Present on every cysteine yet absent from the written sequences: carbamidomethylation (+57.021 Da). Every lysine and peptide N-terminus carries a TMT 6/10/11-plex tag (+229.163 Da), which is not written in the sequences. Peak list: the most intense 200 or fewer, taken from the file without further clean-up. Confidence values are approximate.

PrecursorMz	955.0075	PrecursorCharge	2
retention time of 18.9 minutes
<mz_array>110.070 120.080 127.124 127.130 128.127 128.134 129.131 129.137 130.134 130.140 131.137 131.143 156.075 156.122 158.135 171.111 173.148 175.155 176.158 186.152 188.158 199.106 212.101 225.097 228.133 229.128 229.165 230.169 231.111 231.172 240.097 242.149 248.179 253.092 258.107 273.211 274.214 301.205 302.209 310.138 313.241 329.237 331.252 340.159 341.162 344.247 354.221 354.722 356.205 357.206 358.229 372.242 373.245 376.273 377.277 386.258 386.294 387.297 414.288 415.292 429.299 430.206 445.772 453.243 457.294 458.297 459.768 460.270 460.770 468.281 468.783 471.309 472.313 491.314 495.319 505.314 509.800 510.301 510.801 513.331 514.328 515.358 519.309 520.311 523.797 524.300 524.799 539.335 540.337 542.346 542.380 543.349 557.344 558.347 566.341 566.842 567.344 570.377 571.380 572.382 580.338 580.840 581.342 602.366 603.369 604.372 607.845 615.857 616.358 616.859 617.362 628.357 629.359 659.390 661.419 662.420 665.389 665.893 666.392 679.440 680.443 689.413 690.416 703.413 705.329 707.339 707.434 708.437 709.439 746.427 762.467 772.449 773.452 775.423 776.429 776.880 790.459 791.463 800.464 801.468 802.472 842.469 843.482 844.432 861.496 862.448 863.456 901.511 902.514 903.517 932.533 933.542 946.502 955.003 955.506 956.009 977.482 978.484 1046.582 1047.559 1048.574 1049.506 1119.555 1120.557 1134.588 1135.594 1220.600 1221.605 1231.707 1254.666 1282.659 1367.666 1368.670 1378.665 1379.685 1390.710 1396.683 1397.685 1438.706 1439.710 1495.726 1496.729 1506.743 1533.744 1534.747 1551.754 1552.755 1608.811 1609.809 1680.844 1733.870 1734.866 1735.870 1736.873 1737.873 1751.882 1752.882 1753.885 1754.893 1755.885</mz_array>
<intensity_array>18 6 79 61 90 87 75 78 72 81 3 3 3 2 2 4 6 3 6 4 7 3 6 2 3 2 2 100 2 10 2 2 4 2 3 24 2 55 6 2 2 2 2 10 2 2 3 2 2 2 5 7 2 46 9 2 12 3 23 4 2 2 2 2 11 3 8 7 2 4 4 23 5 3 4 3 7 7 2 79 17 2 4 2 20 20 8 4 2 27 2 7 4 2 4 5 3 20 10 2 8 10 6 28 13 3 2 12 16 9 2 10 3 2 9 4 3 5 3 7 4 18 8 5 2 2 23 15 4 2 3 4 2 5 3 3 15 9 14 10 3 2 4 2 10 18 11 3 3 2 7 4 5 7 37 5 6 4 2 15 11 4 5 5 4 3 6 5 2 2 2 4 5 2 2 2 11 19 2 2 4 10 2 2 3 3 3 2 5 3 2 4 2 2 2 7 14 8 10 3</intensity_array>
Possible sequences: {"AIGAFTAADSFDHK": "99%"}
Molecular formula: C81[13C]8H135N19[15N]2O25; Monoisotopic mass: 1908.0147 Da; Precursor error: -7.5 ppm; Explained intensity: 66%; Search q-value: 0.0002; Precursor neutral mass: 1908.000 Da
Peak identities: 110.07 is imm(H); 120.08 is imm(F); 127.12 is reporter ion; 127.13 is reporter ion; 128.13 is reporter ion; 128.13 is reporter ion; 129.13 is reporter ion; 129.14 is reporter ion; 130.13 is reporter ion; 130.14 is reporter ion; 131.14 is reporter ion; 131.14 is reporter ion; 171.11 is int IG; 225.10 is int DH-CO; 230.17 is cleaved tag; 231.17 is cleaved tag iso1; 242.15 is int IGA; 253.09 is int DH; 258.11 is int AAD; 273.21 is a(1); 274.21 is a(1) iso1; 301.21 is b(1); 302.21 is b(1) iso1; 376.27 is y(1); 377.28 is y(1) iso1; 386.29 is a(2); 387.30 is a(2) iso1; 414.29 is b(2); 415.29 is b(2) iso1; 471.31 is b(3); 472.31 is b(3) iso1; 495.32 is y(2)-H2O; 513.33 is y(2); 542.35 is b(4); 543.35 is b(4) iso1; 628.36 is y(3); 629.36 is y(3) iso1; 661.42 is a(5); 662.42 is a(5) iso1; 689.41 is b(5); 690.42 is b(5) iso1; 762.47 is a(6); 772.45 is b(6)-H2O; 773.45 is b(6)-H2O iso1; 775.42 is y(4); 776.43 is y(4) iso1; 790.46 is b(6); 791.46 is b(6) iso1; 843.48 is b(7)-H2O; 861.50 is b(7); 862.45 is y(5); 863.46 is y(5) iso1; 932.53 is b(8); 933.54 is b(8) iso1; 946.50 is p-NH3(2+); 955.00 is p(2+); 977.48 is y(6); 978.48 is y(6) iso1; 1047.56 is b(9); 1119.56 is y(8); 1120.56 is y(8) iso1; 1134.59 is b(10); 1135.59 is b(10) iso1; 1220.60 is y(9); 1221.61 is y(9) iso1; 1367.67 is y(10); 1368.67 is y(10) iso1; 1378.67 is b(12)-H2O; 1396.68 is b(12); 1438.71 is y(11); 1439.71 is y(11) iso1; 1495.73 is y(12); 1533.74 is b(13); 1534.75 is b(13) iso1; 1608.81 is y(13)

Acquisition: Proteins were cut into peptides with trypsin. Peptides were fragmented with HCD.